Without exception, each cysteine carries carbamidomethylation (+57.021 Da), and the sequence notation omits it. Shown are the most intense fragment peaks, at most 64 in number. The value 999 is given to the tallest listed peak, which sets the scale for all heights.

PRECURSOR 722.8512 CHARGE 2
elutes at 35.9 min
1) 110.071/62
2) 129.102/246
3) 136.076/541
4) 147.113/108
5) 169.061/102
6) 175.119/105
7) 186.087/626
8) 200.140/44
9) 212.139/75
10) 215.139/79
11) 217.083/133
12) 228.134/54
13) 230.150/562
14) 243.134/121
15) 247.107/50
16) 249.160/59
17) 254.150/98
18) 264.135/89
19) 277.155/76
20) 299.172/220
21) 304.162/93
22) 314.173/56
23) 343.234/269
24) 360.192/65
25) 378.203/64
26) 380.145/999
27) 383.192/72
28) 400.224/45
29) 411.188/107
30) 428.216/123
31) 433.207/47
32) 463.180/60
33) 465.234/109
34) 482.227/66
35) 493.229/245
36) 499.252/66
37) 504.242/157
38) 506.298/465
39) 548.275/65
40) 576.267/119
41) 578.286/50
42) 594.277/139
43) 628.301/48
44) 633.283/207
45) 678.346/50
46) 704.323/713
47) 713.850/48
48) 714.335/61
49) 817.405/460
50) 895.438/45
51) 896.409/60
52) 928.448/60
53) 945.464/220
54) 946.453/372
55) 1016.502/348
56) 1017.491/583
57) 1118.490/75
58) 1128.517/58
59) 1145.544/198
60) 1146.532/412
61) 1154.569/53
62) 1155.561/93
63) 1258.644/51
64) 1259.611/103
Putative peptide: ANLEAQ[+0.9840]IAEAEER - near certain
Formula: C59H97N17O25 | Calculated monoisotopic mass: 1443.6842 Da | Error: +2.6 ppm | Matched intensity: 46% | Backbone bonds with an ion: 11 of 12 | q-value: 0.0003 | Precursor neutral mass: 1443.688 Da
Interpreted peaks: 704.323 y6+, 186.087 b2+, 1017.491 y9+, 817.405 y7+, 1146.532 y10+, 946.453 y8+, 299.172 b3+, 633.283 y5+, 504.242 y4+, 428.216 b4+, 243.134 int. LE, 411.188 b4-NH3+, 175.119 y1+, 1259.611 y11+, 169.061 b2-NH3+, 304.162 y2+, 215.139 int. LE-CO, 499.252 b5+, 482.227 b5-NH3+, 714.335 parent-NH3++, 928.448 y8-H2O+, 1128.517 y10-H2O+, 314.173 int. LEA, 228.134 int. NL, 713.850 parent-H2O++, 628.301 b6+, 433.207 y3+, 200.140 int. NL-CO

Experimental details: organism=Scophthalmus maximus. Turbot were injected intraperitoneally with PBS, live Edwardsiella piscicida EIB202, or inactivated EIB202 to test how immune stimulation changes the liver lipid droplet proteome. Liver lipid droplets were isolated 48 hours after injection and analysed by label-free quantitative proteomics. Liver homogenised in sucrose buffer, lipid droplets purified by ultracentrifugation and washing, proteins extracted; 4D label-free LC-MS/MS on Q Exactive HF. The sample: material: liver lipid droplets; time: 48 hours post-injection; treatment: PBS injection (control). Digestion: trypsin. Mass spectrometer: Q Exactive HF. Fragmentation method: HCD.